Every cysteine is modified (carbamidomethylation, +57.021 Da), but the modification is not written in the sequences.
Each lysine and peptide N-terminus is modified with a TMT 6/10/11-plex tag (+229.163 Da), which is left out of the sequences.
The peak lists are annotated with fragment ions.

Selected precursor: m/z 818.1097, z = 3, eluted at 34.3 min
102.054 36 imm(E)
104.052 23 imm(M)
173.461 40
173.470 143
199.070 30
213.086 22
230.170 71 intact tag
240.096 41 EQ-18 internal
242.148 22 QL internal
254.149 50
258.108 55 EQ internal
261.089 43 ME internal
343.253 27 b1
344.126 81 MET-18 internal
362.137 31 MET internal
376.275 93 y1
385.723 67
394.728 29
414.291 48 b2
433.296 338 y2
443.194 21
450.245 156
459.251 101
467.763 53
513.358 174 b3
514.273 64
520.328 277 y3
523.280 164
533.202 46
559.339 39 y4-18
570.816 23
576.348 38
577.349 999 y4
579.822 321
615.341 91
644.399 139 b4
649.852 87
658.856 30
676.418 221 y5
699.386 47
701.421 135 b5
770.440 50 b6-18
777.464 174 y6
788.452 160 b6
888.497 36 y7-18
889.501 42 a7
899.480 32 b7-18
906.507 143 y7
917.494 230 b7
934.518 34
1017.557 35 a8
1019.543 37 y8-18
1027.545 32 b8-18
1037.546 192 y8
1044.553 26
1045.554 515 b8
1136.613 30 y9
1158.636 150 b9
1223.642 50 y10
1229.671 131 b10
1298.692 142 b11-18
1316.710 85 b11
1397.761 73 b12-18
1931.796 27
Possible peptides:
- IAVMGSEQLASVMETVGSGK: 0.99
Modifications: only the fixed ones
Formula: C99[13C]8H184N24[15N]2O34S2
Precursor mass error: -1.9 ppm
Explained intensity: 75%
Bonds covered: 19 of 19
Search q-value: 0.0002
Measured neutral mass: 2451.307 Da
Order taken from the database: none

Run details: The sample comes from Thermochaetoides thermophila. Protein cleavage by trypsin. Tandem mass spectra were obtained on Q Exactive Plus by means of HCD fragmentation.